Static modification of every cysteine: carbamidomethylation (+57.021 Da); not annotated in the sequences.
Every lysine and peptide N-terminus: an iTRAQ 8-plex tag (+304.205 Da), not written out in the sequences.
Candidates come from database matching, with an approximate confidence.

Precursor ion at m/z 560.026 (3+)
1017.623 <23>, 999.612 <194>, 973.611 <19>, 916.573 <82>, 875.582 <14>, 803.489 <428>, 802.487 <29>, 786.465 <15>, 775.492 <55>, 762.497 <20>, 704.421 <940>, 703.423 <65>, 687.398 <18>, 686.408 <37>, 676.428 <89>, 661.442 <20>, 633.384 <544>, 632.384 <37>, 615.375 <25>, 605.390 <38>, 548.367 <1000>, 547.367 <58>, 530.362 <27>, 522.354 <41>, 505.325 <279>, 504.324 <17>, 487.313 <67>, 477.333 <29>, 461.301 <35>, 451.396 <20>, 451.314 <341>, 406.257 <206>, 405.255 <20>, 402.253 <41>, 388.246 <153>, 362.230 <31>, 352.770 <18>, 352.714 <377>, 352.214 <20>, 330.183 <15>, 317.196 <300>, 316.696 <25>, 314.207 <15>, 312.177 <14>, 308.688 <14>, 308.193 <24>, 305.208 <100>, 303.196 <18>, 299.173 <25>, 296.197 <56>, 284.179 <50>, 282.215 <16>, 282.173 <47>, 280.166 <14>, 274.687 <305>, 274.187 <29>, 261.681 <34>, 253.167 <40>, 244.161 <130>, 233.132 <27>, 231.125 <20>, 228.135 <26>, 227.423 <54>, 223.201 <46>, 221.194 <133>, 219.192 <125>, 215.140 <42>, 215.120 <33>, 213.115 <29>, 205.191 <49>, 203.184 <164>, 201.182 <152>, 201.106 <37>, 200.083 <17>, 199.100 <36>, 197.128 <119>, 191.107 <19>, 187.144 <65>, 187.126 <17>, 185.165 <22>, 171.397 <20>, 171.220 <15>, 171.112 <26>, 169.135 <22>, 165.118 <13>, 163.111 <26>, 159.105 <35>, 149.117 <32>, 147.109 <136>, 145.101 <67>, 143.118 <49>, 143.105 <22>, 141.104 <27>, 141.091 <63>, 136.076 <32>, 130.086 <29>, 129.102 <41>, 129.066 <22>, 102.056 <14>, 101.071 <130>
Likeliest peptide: TVQAVLTIPK
How sure: near certain, 99%
Monoisotopic mass: 1677.0650 Da
Bonds covered: 9 of 9
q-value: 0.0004
Observed mass: 1677.056 Da
What each peak is: 451.314 is y1; 548.367 is y2; 274.687 is y2(2+); 762.497 is y4; 875.582 is y5; 406.257 is b1; 505.325 is b2; 633.384 is b3; 704.421 is b4; 803.489 is b5; 916.573 is b6; 1017.623 is b7; 487.313 is b2-18; 615.375 is b3-18; 686.408 is b4-18; 687.398 is b4-17; 786.465 is b5-17; 999.612 is b7-18; 477.333 is a2; 605.390 is a3; 676.428 is a4; 775.492 is a5; 143.118 is internal AV-28; 171.112 is internal AV; 228.135 is internal VQ; 296.197 is internal VLT-18; 314.207 is internal VLT; 101.071 is Imm-Q; 305.208 is intact tag

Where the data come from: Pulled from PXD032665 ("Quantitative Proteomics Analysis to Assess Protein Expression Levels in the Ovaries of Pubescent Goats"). Species of origin: Capra hircus. The sample: strain: Anhui white goat; material: ovary; itraq mix: prepubertal and pubertal ovaries. Protease: trypsin. The data come from Q Exactive HF.